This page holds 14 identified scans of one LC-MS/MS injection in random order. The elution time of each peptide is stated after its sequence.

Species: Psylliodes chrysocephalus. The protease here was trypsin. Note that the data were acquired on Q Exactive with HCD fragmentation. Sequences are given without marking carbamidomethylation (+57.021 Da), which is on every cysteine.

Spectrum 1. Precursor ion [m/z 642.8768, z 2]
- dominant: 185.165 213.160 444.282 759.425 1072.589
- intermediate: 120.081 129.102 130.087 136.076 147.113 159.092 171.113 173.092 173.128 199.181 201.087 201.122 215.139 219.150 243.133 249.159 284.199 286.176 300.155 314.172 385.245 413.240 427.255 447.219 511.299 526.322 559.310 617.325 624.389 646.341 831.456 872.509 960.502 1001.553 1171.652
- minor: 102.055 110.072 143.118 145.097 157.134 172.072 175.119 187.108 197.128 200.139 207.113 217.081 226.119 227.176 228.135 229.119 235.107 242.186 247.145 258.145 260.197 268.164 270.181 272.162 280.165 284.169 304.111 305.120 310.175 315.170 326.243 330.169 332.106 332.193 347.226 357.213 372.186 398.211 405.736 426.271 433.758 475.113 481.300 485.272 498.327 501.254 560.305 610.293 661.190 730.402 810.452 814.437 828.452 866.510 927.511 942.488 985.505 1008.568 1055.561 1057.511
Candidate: IVAEILSDPSLK
Chance of being right: 99%
Peak identities: 185.165 = a2, 213.160 = b2, 444.282 = y4, 1072.589 = y10, 759.425 = y7, 872.509 = y8, 413.240 = b4, 646.341 = y6, 201.087 = int. AE, 1001.553 = y9, 284.199 = b3, 314.172 = int. AEI, 129.102 = y1-H2O, 173.092 = int. AE-CO, 147.113 = y1, 300.155 = int. VAE, 427.255 = y4-NH3, 199.181 = int. IL-CO, 171.113 = int. VA, 243.133 = int. EI, 385.245 = a4, 215.139 = int. EI-CO, 173.128 = int. LS-CO, 1171.652 = y11, 201.122 = int. LS, 559.310 = y5, 130.087 = y1-NH3, 526.322 = b5, 227.176 = int. IL, 143.118 = int. VA-CO, 242.186 = y2-H2O, 260.197 = y2, 426.271 = y4-H2O, 102.055 = Imm-E, 347.226 = y3, 498.327 = a5, 1055.561 = y10-NH3
Retention time: 50.0 min

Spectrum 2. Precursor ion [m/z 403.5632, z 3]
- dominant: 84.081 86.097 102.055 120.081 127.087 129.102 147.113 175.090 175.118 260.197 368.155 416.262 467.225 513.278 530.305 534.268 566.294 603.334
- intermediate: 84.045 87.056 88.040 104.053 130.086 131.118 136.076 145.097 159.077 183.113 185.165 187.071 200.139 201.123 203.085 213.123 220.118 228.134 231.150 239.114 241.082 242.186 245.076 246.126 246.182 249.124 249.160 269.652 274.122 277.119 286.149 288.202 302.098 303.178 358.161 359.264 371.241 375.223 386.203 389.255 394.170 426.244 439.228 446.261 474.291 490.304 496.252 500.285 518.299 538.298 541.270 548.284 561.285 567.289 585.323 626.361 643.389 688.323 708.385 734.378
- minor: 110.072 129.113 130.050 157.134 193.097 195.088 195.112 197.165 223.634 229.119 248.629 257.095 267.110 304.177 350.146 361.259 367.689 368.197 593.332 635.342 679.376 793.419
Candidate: THEVVLNLQR
Chance of being right: 99%
Peak identities: 86.097 = Imm-L/I, 530.305 = y4, 467.225 = b4, 566.294 = b5, 368.155 = b3, 175.118 = y1, 416.262 = y3, 102.055 = Imm-E, 513.278 = y4-NH3, 239.114 = b2, 303.178 = y2, 84.045 = Imm-E-H2O, 626.361 = y5-NH3, 643.389 = y5, 286.149 = y2-NH3, 87.056 = Imm-N, 439.228 = a4, 538.298 = a5, 548.284 = b5-H2O, 110.072 = Imm-H, 350.146 = b3-H2O, 129.113 = Imm-R, 679.376 = b6, 793.419 = b7
Probable co-eluting peptide: KIFEEDADLK [z=3] - 147.113 = y1, 242.186 = b2, 260.197 = y2, 375.223 = y3, 389.255 = b3, 446.261 = y4, 518.299 = b4, 561.285 = y5
Retention time: 23.5 min

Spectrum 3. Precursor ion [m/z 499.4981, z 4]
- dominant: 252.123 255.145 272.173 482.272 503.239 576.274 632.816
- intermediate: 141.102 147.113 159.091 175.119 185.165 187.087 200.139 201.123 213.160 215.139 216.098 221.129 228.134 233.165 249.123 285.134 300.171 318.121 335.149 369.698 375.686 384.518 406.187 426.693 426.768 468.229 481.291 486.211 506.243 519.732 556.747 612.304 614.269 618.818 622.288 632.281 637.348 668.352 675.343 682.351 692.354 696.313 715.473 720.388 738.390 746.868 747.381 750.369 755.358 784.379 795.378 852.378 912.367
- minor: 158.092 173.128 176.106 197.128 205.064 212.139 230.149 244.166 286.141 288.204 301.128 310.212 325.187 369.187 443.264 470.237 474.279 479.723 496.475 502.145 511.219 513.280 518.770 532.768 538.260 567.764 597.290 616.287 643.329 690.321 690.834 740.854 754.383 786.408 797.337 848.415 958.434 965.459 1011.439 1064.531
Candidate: LWNTMHRPDLVEPACR
Chance of being right: 99%
Peak identities: 503.239 = y4, 576.274 = b9 2+, 482.272 = int. RPDL, 632.816 = b10 2+, 272.173 = a2, 252.123 = y4 2+, 406.187 = y3, 175.119 = y1, 682.351 = b11 2+, 185.165 = int. LV-CO, 335.149 = y2, 614.269 = y5-H2O, 632.281 = y5, 159.091 = Imm-W, 300.171 = b2, 216.098 = int. NT, 746.868 = b12 2+, 384.518 = b9 3+, 486.211 = y4-NH3, 318.121 = y2-NH3, 213.160 = int. LV, 675.343 = y11 2+, 506.243 = int. HRPD, 158.092 = y1-NH3, 567.764 = b9-NH3 2+, 369.187 = int. RPD, 301.128 = int. WN, 740.854 = y12 2+, 470.237 = b7 2+
Retention time: 31.1 min

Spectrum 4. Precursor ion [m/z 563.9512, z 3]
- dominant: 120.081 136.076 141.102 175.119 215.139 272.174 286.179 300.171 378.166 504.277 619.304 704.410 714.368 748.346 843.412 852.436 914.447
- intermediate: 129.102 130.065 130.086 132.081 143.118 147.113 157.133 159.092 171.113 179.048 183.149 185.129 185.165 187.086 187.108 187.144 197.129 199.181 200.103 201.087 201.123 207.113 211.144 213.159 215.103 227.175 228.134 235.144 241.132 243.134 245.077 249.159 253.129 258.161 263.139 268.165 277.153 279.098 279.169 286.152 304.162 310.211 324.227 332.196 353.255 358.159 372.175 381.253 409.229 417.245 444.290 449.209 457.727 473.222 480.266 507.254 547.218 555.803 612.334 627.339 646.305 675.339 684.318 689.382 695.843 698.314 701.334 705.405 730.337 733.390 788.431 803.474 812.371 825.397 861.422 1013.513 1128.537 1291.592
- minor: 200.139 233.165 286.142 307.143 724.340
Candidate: IWVYDVAESFAHPR
Chance of being right: 99%
Peak identities: 272.174 = y2, 300.171 = b2, 136.076 = Imm-Y, 914.447 = y8, 378.166 = int. VYD, 714.368 = y6, 120.081 = Imm-F, 843.412 = y7, 175.119 = y1, 159.092 = Imm-W, 646.305 = y11 2+, 409.229 = y3, 695.843 = y12 2+, 480.266 = y4, 1128.537 = y10, 627.339 = y5, 1013.513 = y9, 825.397 = y7-H2O, 1291.592 = y11, 449.209 = y8-NH3 2+, 457.727 = y8 2+, 507.254 = y9 2+, 286.142 = int. DVA
Retention time: 63.3 min

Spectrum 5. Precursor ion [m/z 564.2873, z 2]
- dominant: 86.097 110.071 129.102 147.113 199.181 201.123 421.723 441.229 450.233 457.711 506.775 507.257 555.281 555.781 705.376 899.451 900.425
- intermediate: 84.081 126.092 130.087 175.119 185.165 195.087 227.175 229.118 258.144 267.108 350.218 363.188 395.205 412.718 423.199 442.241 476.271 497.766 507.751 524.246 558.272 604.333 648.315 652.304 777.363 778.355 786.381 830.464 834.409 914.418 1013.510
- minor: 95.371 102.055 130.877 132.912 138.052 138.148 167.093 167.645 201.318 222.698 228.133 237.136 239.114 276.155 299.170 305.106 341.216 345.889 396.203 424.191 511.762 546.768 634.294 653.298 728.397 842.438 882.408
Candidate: DLGHTQISEK
Chance of being right: 99%
Peak identities: 201.123 = a2, 86.097 = Imm-L/I, 450.233 = y8 2+, 110.071 = Imm-H, 129.102 = y1-H2O, 421.723 = y7 2+, 555.781 = prec-NH3 2+, 147.113 = y1, 705.376 = y6, 555.281 = prec-H2O 2+, 899.451 = y8, 506.775 = y9 2+, 441.229 = y8-H2O 2+, 363.188 = y3, 84.081 = Imm-K-NH3, 412.718 = y7-H2O 2+, 130.087 = y1-NH3, 229.118 = b2, 423.199 = b4, 195.087 = int. GH, 395.205 = a4, 652.304 = b6, 258.144 = a3, 604.333 = y5, 497.766 = y9-H2O 2+, 476.271 = y4, 834.409 = b8-H2O, 524.246 = b5, 634.294 = b6-H2O, 276.155 = y2, 102.055 = Imm-E, 424.191 = int. GHTQ, 167.093 = int. GH-CO, 842.438 = y7, 239.114 = int. HT
Retention time: 15.8 min

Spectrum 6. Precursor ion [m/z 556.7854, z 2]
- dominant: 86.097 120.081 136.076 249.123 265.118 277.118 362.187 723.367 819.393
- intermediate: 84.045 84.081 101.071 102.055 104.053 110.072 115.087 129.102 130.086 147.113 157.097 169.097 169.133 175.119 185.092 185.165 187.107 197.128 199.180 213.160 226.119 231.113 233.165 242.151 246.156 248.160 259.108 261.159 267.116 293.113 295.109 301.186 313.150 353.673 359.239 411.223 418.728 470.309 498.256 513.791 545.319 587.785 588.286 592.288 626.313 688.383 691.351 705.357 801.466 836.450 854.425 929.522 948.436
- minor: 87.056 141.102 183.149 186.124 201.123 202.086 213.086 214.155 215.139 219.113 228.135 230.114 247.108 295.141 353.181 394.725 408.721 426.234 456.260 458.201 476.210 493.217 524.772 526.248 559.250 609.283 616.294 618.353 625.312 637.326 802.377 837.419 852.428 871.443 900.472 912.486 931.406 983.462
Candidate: EFLPQSYTK
Chance of being right: 99%
Peak identities: 86.097 = Imm-L/I, 723.367 = y6, 136.076 = Imm-Y, 362.187 = y6 2+, 249.123 = a2, 277.118 = b2, 265.118 = int. YT, 120.081 = Imm-F, 101.071 = Imm-Q, 226.119 = int. PQ, 233.165 = int. FL-CO, 259.108 = b2-H2O, 129.102 = y1-H2O, 498.256 = y4, 705.357 = y6-H2O, 147.113 = y1, 313.150 = int. PQS, 836.450 = y7, 84.045 = Imm-E-H2O, 626.313 = y5, 84.081 = Imm-K-NH3, 261.159 = int. FL, 130.086 = y1-NH3, 102.055 = a1, 353.673 = y6-NH3 2+, 248.160 = y2, 418.728 = y7 2+, 411.223 = y3, 295.141 = int. PQS-H2O, 426.234 = int. LPQS, 609.283 = y5-NH3, 247.108 = int. YT-H2O, 353.181 = y6-H2O 2+, 476.210 = int. PQSY
Retention time: 30.5 min

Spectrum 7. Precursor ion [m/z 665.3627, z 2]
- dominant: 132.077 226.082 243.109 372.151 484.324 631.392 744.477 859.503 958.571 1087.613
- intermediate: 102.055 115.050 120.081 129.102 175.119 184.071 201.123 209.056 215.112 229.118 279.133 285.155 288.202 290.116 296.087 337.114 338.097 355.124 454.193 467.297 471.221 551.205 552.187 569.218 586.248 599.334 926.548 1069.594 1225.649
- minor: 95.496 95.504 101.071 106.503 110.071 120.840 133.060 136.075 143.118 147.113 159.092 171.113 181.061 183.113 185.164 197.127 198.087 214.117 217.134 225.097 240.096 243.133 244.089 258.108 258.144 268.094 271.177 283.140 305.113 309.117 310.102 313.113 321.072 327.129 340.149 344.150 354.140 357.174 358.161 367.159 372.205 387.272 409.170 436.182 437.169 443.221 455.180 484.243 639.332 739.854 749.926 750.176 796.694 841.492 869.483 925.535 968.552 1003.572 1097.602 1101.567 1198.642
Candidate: NQEVDLFPVLR
Chance of being right: 99%
Peak identities: 243.109 = b2, 859.503 = y7, 1087.613 = y9, 484.324 = y4, 958.571 = y8, 372.151 = b3, 226.082 = b2-NH3, 744.477 = y6, 631.392 = y5, 355.124 = b3-NH3, 201.123 = int. EV-CO, 175.119 = y1, 229.118 = int. EV, 467.297 = y4-NH3, 1069.594 = y9-H2O, 120.081 = Imm-F, 599.334 = y10-H2O 2+, 471.221 = b4, 288.202 = y2, 454.193 = b4-NH3, 569.218 = b5-NH3, 215.112 = a2, 586.248 = b5, 102.055 = Imm-E, 258.108 = int. QE, 225.097 = b2-H2O, 354.140 = b3-H2O, 1198.642 = y10-NH3, 271.177 = y2-NH3, 240.096 = int. QE-H2O, 443.221 = a4, 197.127 = int. PV, 357.174 = int. QEV, 101.071 = Imm-Q, 387.272 = y3, 841.492 = y7-H2O
Retention time: 62.4 min

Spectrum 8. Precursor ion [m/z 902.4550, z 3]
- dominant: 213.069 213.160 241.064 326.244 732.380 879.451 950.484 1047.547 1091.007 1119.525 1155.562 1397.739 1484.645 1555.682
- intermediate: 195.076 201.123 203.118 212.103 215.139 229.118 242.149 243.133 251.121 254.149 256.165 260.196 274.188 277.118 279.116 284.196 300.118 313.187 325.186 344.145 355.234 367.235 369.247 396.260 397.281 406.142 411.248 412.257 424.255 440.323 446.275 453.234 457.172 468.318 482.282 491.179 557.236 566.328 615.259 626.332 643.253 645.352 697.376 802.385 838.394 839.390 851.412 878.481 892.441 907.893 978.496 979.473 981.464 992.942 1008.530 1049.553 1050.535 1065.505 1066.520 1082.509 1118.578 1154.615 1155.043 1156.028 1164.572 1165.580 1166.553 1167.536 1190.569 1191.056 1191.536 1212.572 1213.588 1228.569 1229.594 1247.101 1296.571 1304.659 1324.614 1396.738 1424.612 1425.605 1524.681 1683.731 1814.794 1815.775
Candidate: LVLAAGPVGIMQACCDVAFSYAHVR
Chance of being right: 99%
Peak identities: 213.160 = b2, 1119.525 = y20 2+, 326.244 = b3, 950.484 = y8, 1091.007 = y19 2+, 732.380 = y6, 879.451 = y7, 1484.645 = y12, 1555.682 = y13, 1155.043 = y21 2+, 1814.794 = y15, 992.942 = y17 2+, 397.281 = b4, 1049.553 = y9, 355.234 = int. VLAA, 1165.580 = y10 13C, 1324.614 = y11, 256.165 = int. LAA, 411.248 = y3, 1683.731 = y14, 284.196 = int. VLA, 645.352 = y5, 1164.572 = y10, 907.893 = y15 2+, 482.282 = y4, 1247.101 = y23 2+, 367.235 = int. PVGI, 274.188 = y2, 468.318 = b5, 313.187 = int. LAAG, 626.332 = int. PVGIMQ, 254.149 = int. GPV, 325.186 = int. AGPV, 440.323 = a5
Retention time: 71.0 min

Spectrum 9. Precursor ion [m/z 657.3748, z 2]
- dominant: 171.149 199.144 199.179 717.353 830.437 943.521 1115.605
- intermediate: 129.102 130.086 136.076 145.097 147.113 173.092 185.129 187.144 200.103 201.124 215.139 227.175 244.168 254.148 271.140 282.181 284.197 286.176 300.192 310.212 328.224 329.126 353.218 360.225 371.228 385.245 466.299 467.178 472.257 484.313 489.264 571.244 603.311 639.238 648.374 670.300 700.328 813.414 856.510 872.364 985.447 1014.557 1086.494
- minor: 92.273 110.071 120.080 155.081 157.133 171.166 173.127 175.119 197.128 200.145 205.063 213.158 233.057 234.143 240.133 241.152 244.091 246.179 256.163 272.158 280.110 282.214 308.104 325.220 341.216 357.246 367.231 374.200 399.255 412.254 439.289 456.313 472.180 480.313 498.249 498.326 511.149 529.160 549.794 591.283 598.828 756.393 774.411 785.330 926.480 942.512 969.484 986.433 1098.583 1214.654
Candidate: VVTALLNNENVK
Chance of being right: 99%
Peak identities: 171.149 = a2, 199.144 = b2, 830.437 = y7, 1115.605 = y10, 717.353 = y6, 943.521 = y8, 199.179 = int. LL-CO, 353.218 = b4-H2O, 227.175 = int. LL, 1014.557 = y9, 173.092 = int. TA, 300.192 = b3, 286.176 = int. TAL, 147.113 = y1, 385.245 = int. VTAL, 371.228 = b4, 282.181 = b3-H2O, 129.102 = y1-H2O, 603.311 = y5, 145.097 = int. TA-CO, 360.225 = y3, 484.313 = b5, 130.086 = y1-NH3, 201.124 = int. VT, 648.374 = prec-H2O 2+, 700.328 = y6-NH3, 813.414 = y7-NH3, 254.148 = int. VTA-H2O, 489.264 = y4, 466.299 = b5-H2O, 185.129 = int. AL, 1098.583 = y10-NH3, 246.179 = y2, 272.158 = int. VTA, 173.127 = int. VT-CO, 341.216 = int. LLN, 244.091 = int. NE, 157.133 = int. AL-CO, 412.254 = int. ALLN, 472.180 = int. NNEN, 155.081 = int. TA-H2O, 549.794 = y10-NH3 2+
Retention time: 31.9 min

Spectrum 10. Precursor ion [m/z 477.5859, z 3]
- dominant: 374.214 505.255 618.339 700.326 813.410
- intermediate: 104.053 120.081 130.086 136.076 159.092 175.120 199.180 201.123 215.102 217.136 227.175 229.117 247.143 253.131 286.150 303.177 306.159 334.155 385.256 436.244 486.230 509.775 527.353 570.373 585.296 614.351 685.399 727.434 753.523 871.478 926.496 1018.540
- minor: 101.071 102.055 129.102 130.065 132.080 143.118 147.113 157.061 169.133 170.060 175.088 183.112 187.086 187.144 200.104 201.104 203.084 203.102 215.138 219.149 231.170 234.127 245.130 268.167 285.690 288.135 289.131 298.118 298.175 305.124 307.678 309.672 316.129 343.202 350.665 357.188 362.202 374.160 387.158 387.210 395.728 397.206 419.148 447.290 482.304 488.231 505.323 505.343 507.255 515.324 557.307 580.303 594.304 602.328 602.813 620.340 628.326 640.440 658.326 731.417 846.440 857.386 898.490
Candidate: DRDVVDIIMAQR
Chance of being right: 99%
Peak identities: 505.255 = y4, 700.326 = b6, 813.410 = b7, 374.214 = y3, 618.339 = y5, 201.123 = int. DI-CO, 199.180 = int. II-CO, 486.230 = b4, 227.175 = int. II, 175.120 = y1, 229.117 = int. DI, 585.296 = b5, 217.136 = int. IM-CO, 926.496 = b8, 303.177 = y2, 104.053 = Imm-M, 253.131 = y4 2+, 286.150 = y2-NH3, 215.102 = int. DV, 846.440 = y7, 387.158 = b3, 350.665 = b6 2+, 488.231 = y4-NH3, 357.188 = y3-NH3, 245.130 = int. IM, 731.417 = y6, 309.672 = y5 2+, 557.307 = a5, 200.104 = int. AQ, 387.210 = y10 3+, 580.303 = y10 2+, 203.084 = int. MA, 101.071 = Imm-Q
Retention time: 50.9 min

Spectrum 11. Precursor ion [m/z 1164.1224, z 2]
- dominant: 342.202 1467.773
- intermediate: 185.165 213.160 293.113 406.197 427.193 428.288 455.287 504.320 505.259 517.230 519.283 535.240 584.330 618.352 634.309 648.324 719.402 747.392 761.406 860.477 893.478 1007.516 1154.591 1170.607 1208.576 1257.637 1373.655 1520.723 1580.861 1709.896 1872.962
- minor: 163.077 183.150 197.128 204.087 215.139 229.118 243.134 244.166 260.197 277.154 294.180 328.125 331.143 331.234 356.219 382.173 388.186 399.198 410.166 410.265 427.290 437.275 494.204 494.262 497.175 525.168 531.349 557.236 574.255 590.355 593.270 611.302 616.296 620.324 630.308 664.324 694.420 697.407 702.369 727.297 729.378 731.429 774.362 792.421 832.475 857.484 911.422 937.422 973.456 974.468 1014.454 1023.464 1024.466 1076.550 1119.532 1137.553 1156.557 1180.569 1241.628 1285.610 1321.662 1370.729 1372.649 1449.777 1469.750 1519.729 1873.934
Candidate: LVEIYELPLSPSEYYSLALK
Chance of being right: 99%
Peak identities: 1467.773 = y13, 342.202 = b3, 747.392 = b6, 1170.607 = y10, 406.197 = int. EIY, 213.160 = b2, 1580.861 = y14, 455.287 = b4, 1257.637 = y11, 535.240 = int. EIYE, 519.283 = int. IYEL, 618.352 = b5, 185.165 = a2, 293.113 = int. YE, 1709.896 = y15, 1872.962 = y16, 860.477 = b7, 719.402 = a6, 857.484 = y7, 427.290 = y4-NH3, 694.420 = y6, 243.134 = int. EI, 531.349 = y5, 1370.729 = y12, 215.139 = int. EI-CO, 277.154 = int. IY, 331.234 = y3, 229.118 = int. VE, 729.378 = b6-H2O, 590.355 = a5, 388.186 = int. EIY-H2O, 260.197 = y2, 727.297 = int. PSEYYS, 611.302 = int. PLSPSE, 437.275 = b4-H2O
Retention time: 82.2 min

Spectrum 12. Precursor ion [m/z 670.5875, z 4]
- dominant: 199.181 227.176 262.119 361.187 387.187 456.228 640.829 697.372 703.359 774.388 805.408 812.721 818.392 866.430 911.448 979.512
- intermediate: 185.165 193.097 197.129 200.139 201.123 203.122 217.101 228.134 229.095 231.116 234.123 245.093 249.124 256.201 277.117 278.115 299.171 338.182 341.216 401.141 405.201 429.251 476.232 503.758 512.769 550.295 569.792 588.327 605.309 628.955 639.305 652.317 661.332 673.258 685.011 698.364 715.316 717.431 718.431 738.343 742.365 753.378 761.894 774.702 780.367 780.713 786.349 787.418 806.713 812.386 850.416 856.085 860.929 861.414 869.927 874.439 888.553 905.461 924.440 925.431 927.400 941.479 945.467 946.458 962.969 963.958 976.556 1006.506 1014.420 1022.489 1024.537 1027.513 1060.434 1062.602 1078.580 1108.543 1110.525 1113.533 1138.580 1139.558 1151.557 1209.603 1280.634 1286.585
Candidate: LLNNGDKWESEIAANIHADHLYR
Chance of being right: 99%
Peak identities: 818.392 = y21 3+, 199.181 = a2, 640.829 = y11 2+, 911.448 = y7, 774.388 = y6, 227.176 = b2, 697.372 = y12 2+, 456.228 = y7 2+, 703.359 = y5, 805.408 = y14 2+, 588.327 = y4, 780.367 = y20 3+, 605.309 = y10 2+, 962.969 = y16 2+, 869.927 = y15 2+, 856.085 = y22 3+, 569.792 = y9 2+, 742.365 = y19 3+, 228.134 = int. LN, 1138.580 = y9, 761.894 = y13 2+, 503.758 = y8-H2O 2+, 512.769 = y8 2+, 200.139 = int. LN-CO, 1139.558 = b10-H2O, 860.929 = y15-H2O 2+, 338.182 = y2, 1024.537 = y8, 299.171 = int. ANI, 229.095 = int. NN, 685.011 = y17 3+, 1209.603 = y10, 941.479 = b8, 1280.634 = y11, 753.378 = y13-NH3 2+, 861.414 = y15-NH3 2+, 341.216 = b3, 401.141 = int. NNGD, 1286.585 = b11
Retention time: 47.9 min

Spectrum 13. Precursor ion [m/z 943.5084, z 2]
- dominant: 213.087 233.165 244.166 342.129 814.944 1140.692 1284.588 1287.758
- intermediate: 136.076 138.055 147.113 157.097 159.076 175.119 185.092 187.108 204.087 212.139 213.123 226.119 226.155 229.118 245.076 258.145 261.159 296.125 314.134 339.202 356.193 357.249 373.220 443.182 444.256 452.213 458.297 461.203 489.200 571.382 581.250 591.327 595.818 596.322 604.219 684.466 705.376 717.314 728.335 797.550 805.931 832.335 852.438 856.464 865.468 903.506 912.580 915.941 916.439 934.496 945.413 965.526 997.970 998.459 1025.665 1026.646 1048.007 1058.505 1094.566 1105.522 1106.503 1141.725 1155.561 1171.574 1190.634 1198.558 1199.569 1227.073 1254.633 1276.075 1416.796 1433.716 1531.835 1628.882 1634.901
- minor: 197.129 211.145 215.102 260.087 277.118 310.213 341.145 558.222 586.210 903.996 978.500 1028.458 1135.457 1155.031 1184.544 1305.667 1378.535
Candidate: VGTPDEFDLDLLLTLPK
Chance of being right: 99%
Peak identities: 244.166 = y2, 814.944 = y14 2+, 342.129 = int. PDE, 1140.692 = y10, 1287.758 = y11, 458.297 = y4, 912.580 = y8, 357.249 = y3, 1025.665 = y9, 856.464 = y15-H2O 2+, 1628.882 = y14, 571.382 = y5, 1416.796 = y12, 1531.835 = y13, 258.145 = b3, 489.200 = int. PDEF, 226.155 = y2-H2O, 157.097 = b2, 797.550 = y7, 147.113 = y1, 865.468 = y15 2+, 684.466 = y6, 296.125 = int. TPD-H2O, 314.134 = int. TPD, 717.314 = int. PDEFDL, 805.931 = y14-H2O 2+, 452.213 = b5-H2O, 1184.544 = b11-H2O
Retention time: 86.5 min

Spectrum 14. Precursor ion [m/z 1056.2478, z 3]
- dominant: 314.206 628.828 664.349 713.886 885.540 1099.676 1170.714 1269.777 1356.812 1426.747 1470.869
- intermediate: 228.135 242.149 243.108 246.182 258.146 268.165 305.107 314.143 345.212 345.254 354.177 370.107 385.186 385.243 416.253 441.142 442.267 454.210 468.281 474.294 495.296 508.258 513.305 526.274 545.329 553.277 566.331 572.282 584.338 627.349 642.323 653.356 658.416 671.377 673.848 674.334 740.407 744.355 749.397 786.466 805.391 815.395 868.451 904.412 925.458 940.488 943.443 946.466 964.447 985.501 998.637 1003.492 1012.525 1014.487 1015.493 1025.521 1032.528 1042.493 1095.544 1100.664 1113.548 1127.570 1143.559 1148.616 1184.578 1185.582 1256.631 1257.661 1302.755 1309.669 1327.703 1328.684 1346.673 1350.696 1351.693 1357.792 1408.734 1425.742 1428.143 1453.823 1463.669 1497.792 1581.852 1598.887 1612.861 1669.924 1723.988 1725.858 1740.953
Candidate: TLVAGAASSQEQLAVAAQNSVATIVQLAEVVK
Chance of being right: 99%
Peak identities: 1170.714 = y11, 885.540 = y8, 1099.676 = y10, 1470.869 = y14, 1356.812 = y13, 1426.747 = b15, 314.206 = b3, 1269.777 = y12, 998.637 = y9, 1143.559 = b12, 474.294 = y4, 513.305 = b6, 1327.703 = b14, 786.466 = y7, 1256.631 = b13, 584.338 = b7, 1740.953 = y17, 545.329 = y5, 1598.887 = y15, 1669.924 = y16, 1015.493 = b11, 385.243 = b4, 246.182 = y2, 1408.734 = b15-H2O, 1497.792 = b16, 566.331 = b7-H2O, 242.149 = int. QL, 1309.669 = b14-H2O, 495.296 = b6-H2O, 740.407 = b9-H2O, 658.416 = y6, 243.108 = int. QN, 258.146 = int. SVA, 653.356 = b8-H2O, 442.267 = b5, 671.377 = b8, 1453.823 = y14-NH3, 228.135 = int. VQ, 345.254 = y3, 1723.988 = y17-NH3, 868.451 = b10-H2O
Retention time: 90.1 min